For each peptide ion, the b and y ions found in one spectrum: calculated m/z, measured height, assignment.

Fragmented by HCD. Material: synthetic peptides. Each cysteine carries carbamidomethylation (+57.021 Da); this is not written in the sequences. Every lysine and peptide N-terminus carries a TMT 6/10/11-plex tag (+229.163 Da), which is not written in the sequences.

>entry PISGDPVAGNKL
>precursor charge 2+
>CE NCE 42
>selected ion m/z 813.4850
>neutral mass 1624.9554
mz	int	label
327.223	8	b1
440.307	30	b2
489.360	13	y2
527.339	19	b3
584.361	12	b4
603.403	6	y3
660.424	23	y4
699.387	100	b5
731.461	33	y5
830.530	8	y6
895.509	8	b7
927.582	56	y7
966.546	6	b8
1186.663	7	y10

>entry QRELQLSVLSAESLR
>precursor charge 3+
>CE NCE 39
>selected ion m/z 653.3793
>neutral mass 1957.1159
mz	int	label
175.119	62	y1
257.669	11	b2^2
288.203	7	y2
322.190	21	b3^2
375.235	40	y3
378.732	11	b4^2
442.761	62	b5^2
499.303	32	b6^2
504.278	12	y4
542.819	100	b7^2
575.315	26	y5
592.353	57	b8^2
643.372	9	b3
648.896	44	b9^2
662.347	89	y6
692.411	34	b10^2
727.930	13	b11^2
756.457	5	b4
775.431	69	y7
792.451	31	b12^2
800.954	3	y14^2
835.967	11	b13^2
874.499	24	y8
884.515	12	b5
892.509	8	b14^2
961.531	39	y9
997.599	3	b6
1074.615	11	y10
1084.631	8	b7
1183.700	4	b8
1202.674	4	y11
1296.784	2	b9
1315.758	3	y12

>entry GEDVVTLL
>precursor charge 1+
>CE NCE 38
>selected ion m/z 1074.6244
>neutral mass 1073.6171
mz	int	label
287.192	4	b1
416.234	8	b2
531.261	100	b3
630.330	34	b4
729.398	17	b5
830.446	8	b6
943.530	2	b7

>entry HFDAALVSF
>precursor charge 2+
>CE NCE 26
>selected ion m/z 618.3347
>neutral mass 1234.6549
mz	int	label
166.086	12	y1
253.118	39	y2
350.684	16	b4^2
352.187	5	y3
367.229	2	b1
386.203	89	b5^2
442.745	65	b6^2
492.279	10	b7^2
514.298	1	b2
535.795	12	b8^2
629.324	7	b3
700.362	8	b4
771.399	87	b5
884.483	100	b6
983.551	47	b7
1070.583	2	b8

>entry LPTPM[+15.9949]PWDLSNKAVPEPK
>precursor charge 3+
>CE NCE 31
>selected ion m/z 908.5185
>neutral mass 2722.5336
mz	int	label
343.254	100	b1
376.276	10	y1
473.328	55	y2
541.355	14	b3
613.897	3	y7^2
670.919	3	y8^2
699.424	86	y4
714.435	7	y9^2
770.977	31	y10^2
785.443	7	b5
798.492	10	y5
828.490	3	y11^2
869.529	10	y6
882.496	3	b6
928.013	3	b12^2
963.532	10	b13^2
970.056	24	y13^2
1013.066	31	b14^2
1092.100	17	y15^2
1126.114	14	b16^2
1142.624	3	y16^2
1183.602	10	b8
1191.151	45	y17^2

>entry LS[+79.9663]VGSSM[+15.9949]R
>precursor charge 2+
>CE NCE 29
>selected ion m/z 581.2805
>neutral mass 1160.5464
mz	int	label
175.119	100	y1
343.254	55	b1
409.186	13	y3
496.218	14	y4
510.253	42	b2
553.240	49	y5
609.321	11	b3
652.308	90	y6
666.343	21	b4
753.375	10	b5
987.442	9	b7

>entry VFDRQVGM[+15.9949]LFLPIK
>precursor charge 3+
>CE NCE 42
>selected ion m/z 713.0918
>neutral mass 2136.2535
mz	int	label
293.710	13	y3^2
329.239	14	b1
374.221	14	b4^2
376.276	82	y1
438.250	4	b5^2
476.307	5	b2
487.785	3	b6^2
489.360	23	y2
516.295	9	b7^2
586.413	100	y3
589.813	9	b8^2
591.334	20	b3
646.355	5	b9^2
699.497	12	y4
719.889	3	b10^2
747.435	4	b4
776.431	2	b11^2
846.565	5	y5
875.494	1	b5
1031.583	2	b7

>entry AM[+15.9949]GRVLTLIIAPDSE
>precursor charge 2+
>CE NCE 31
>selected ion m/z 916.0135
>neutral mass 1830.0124
mz	int	label
148.060	2	y1
235.092	9	y2
301.207	5	b1
350.119	4	y3
447.172	100	y4
448.243	1	b2
487.786	3	b7^2
518.209	41	y5
544.328	14	b8^2
600.870	38	b9^2
631.293	3	y6
657.412	50	b10^2
692.931	60	b11^2
741.457	2	b12^2
744.377	2	y7
798.971	19	b13^2
842.487	4	b14^2
873.518	1	b6
1087.650	3	b8
1200.734	5	b9
1313.818	5	b10
1384.855	8	b11

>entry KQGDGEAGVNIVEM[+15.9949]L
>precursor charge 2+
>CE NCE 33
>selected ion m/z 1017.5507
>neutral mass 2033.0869
mz	int	label
279.137	13	y2
408.180	5	y3
507.248	3	y4
572.822	4	b7^2
587.428	6	b1
601.333	12	b8^2
620.332	1	y5
650.867	18	b9^2
707.888	100	b10^2
715.487	2	b2
764.430	60	b11^2
772.508	1	b3
813.964	32	b12^2
878.486	34	b13^2
887.535	15	b4
944.557	1	b5
952.003	5	b14^2
1073.599	5	b6
1144.636	4	b7
1201.658	4	b8
1300.726	6	b9
1414.769	6	b10
1527.853	4	b11
1626.922	2	b12

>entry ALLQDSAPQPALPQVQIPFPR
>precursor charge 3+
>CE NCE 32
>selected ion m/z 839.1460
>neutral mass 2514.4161
mz	int	label
175.119	3	y1
272.172	5	y2
301.207	3	b1
414.291	8	b2
516.293	25	y4
527.375	15	b3
541.311	23	y9^2
597.853	3	y10^2
629.377	3	y5
655.434	8	b4
681.898	11	y12^2
757.436	10	y6
770.461	18	b5
794.454	3	y14^2
829.972	2	y15^2
856.504	11	y7
857.493	30	b6
928.530	87	b7
984.562	5	y8
1025.583	2	b8
1081.615	100	y9
1153.641	30	b9
1194.699	11	y10
1265.736	5	y11
1321.731	5	b11
1362.789	39	y12
1434.815	8	b12
1587.901	3	y14

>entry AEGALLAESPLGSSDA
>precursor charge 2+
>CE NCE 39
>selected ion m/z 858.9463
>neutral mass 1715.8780
mz	int	label
205.082	10	y2
292.114	6	y3
301.207	10	b1
379.146	1	y4
430.250	15	b2
436.167	4	y5
487.271	12	b3
549.251	2	y6
558.308	57	b4
646.304	14	y7
671.393	100	b5
733.336	2	y8
784.477	65	b6
855.514	35	b7
984.556	27	b8
1071.588	18	b9
1281.725	1	b11

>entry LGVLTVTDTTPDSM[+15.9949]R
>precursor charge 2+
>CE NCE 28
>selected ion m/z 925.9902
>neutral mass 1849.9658
mz	int	label
175.119	23	y1
322.154	3	y2
343.254	63	b1
400.276	36	b2
409.186	100	y3
499.344	86	b3
612.428	58	b4
621.266	17	y5
713.476	36	b5
722.314	5	y6
812.544	35	b6
823.361	67	y7
913.592	15	b7
1028.619	82	b8
1039.436	18	y9
1138.505	8	y10
1230.714	23	b10
1239.552	18	y11
1352.636	10	y12
1442.794	29	b12

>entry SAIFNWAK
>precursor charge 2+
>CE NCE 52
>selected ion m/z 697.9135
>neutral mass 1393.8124
mz	int	label
317.202	86	b1
376.276	20	y1
388.239	100	b2
447.313	14	y2
501.323	35	b3
633.392	3	y3
648.392	9	b4
747.435	1	y4
762.435	5	b5